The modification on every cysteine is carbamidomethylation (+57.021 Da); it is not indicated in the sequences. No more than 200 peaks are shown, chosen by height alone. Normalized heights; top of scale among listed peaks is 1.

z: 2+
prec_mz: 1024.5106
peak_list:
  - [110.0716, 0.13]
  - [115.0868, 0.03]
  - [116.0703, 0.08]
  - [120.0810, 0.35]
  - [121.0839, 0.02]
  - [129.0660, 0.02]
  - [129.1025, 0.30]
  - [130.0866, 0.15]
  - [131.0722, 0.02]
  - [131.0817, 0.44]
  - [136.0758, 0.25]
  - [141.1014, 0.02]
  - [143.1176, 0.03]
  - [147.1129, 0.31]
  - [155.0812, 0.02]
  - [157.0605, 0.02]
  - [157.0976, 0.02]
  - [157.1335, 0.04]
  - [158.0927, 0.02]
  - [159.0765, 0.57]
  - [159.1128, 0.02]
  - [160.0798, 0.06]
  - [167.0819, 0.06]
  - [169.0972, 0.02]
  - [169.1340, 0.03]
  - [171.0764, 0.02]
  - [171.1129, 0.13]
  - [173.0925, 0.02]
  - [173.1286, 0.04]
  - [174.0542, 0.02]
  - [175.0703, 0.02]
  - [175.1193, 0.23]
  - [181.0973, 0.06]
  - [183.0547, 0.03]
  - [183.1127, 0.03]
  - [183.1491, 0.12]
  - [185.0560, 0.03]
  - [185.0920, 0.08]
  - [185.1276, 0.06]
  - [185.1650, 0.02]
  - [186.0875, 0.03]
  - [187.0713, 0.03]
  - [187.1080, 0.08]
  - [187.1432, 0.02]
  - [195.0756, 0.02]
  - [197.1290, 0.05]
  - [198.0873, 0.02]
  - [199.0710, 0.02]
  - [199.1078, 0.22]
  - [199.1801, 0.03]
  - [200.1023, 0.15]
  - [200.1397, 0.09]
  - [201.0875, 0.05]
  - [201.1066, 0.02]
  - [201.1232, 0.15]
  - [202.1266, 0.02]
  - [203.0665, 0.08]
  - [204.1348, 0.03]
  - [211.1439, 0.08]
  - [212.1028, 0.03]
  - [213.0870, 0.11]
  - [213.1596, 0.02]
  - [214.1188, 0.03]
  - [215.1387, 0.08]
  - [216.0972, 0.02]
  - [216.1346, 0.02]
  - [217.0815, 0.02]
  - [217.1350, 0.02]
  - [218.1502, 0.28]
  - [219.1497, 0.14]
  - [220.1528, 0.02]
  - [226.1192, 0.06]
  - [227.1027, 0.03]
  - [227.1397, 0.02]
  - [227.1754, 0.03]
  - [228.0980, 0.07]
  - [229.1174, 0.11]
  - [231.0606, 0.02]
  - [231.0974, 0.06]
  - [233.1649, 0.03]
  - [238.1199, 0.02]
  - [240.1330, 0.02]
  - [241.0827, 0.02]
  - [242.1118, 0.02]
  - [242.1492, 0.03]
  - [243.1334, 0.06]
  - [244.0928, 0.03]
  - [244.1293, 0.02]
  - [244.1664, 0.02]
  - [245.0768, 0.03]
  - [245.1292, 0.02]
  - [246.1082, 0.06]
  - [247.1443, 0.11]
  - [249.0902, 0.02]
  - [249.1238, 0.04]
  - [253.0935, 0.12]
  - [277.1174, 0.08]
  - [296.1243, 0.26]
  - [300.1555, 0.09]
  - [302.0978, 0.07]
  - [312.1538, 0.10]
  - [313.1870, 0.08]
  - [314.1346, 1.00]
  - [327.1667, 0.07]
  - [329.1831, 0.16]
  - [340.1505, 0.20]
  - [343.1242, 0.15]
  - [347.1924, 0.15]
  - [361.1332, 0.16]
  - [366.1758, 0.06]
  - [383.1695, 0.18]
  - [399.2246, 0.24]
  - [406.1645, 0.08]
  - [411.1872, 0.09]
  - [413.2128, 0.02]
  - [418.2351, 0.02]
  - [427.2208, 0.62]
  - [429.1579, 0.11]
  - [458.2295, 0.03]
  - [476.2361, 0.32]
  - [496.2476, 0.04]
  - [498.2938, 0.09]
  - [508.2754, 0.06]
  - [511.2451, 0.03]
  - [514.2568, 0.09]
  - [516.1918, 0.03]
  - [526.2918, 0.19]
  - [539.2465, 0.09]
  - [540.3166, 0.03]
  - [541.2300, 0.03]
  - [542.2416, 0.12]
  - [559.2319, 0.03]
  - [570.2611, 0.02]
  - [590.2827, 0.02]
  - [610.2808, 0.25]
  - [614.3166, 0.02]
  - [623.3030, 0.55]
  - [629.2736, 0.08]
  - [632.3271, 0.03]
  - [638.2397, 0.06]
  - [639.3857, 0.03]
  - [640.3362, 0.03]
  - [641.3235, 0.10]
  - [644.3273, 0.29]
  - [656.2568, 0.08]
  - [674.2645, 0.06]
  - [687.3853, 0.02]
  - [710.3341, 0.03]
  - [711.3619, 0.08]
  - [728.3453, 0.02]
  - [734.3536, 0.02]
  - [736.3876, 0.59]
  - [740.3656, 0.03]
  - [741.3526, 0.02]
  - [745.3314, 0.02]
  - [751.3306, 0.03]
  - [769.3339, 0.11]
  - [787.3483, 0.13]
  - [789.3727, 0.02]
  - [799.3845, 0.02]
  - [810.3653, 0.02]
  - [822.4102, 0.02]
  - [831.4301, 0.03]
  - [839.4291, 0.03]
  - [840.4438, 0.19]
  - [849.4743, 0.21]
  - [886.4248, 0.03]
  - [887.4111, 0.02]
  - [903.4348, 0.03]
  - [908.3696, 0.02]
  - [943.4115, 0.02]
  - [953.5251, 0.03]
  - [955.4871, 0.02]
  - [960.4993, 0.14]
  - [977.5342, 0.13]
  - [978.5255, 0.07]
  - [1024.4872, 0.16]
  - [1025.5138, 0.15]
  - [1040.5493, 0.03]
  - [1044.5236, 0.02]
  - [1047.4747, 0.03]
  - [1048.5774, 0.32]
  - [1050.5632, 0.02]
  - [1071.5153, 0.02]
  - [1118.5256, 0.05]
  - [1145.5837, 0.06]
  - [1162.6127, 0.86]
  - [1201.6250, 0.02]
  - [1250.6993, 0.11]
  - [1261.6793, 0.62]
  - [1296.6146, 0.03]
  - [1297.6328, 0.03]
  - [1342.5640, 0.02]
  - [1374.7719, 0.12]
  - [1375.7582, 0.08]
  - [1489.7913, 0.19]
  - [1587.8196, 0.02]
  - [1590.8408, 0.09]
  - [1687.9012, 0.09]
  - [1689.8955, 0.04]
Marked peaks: y1 +K 147.1129 | y2 +A 218.1502 | y3 +E 347.1924 | y4 +E 476.2361 | y5 +F 623.3030 | y6 +L 736.3876 | y7 +I 849.4743 | y8 +Q 977.5342 | y9 +A 1048.5774 | y10 +N 1162.6127 | y11 +V 1261.6793 | y12 +L 1374.7719 | y13 +D 1489.7913 | y14 +T 1590.8408 | y15 +P 1687.9012 | b2 +SA 159.0765 | b3 +S 246.1082 | b4 +D 361.1332 | b6 +PT 559.2319 | b7 +D 674.2645 | b8 +L 787.3483 | b9 +V 886.4248 | y1-H2O 129.1025 | y1-NH3 130.0866 | y2-H2O 200.1397 | y2-NH3 201.1232 | y3-H2O 329.1831 | y4-H2O 458.2295 | y8-NH3 960.4993 | y10-NH3 1145.5837 | b3-H2O 228.0980 | b4-H2O 343.1242 | b6-H2O 541.2300 | b7-H2O 656.2568 | b8-H2O 769.3339 | a2 131.0817 | int(NA-CO) 158.0927 | int(PT-CO) 171.1129 | int(EA-CO) 173.0925 | int(SD-CO) 175.0703 | int(PT-H2O) 181.0973 | int(SD-H2O) 185.0560 | int(DP-CO) 185.0920 | int(LV-CO) 185.1650 | int(NA) 186.0875 | int(TD-H2O) 199.0710 | int(PT) 199.1078 | int(IL-CO) 199.1801 | int(AQ) 200.1023 | int(EA) 201.0875 | int(SD) 203.0665 | int(DP) 213.0870 | int(LV) 213.1596 | int(VN) 214.1188 | int(TD) 217.0815 | int(IL) 227.1754 | int(DL) 229.1174 | int(QI) 242.1492 | int(FE-CO) 249.1238 | int(FE) 277.1174 | int(DPT-H2O) 296.1243 | int(AQI) 313.1870 | int(DPT) 314.1346 | int(FEE) 406.1645 | int(VNAQ) 413.2128 | int(PTDL) 427.2208 | int(PTDLV) 526.2918 | Imm-F 120.0810 | Imm-F isotope 121.0839 | b2 isotope 160.0798 | int(AQ) isotope 201.1066 | y2-NH3 isotope 202.1266
Best hit: SASDPTDLVNAQILFEEAK
Confidence in the match: confident
PTMs: none
Elemental formula: C89H142N22O33
Theoretical neutral mass: 2047.0110 Da
Explained intensity: 63%
Cleavages seen: 17 of 18
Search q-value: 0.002
Measured neutral mass: 2047.007 Da
Termini: one end was not made by the enzyme
Order not shown by the fragments: S1-A2

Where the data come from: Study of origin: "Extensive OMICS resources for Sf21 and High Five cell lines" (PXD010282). Organisms in this study: Spodoptera frugiperda and Trichoplusia ni. Experimental condition: strain: Sf21; material: cells; extract: tryptic peptides, high pH reversed-phase prefractionated; method: MaxQuant Andromeda peak list, HCD FTMS. The enzyme used for digestion was trypsin. Fragment peaks have been charge-reduced to 1+ wherever their charge could be determined.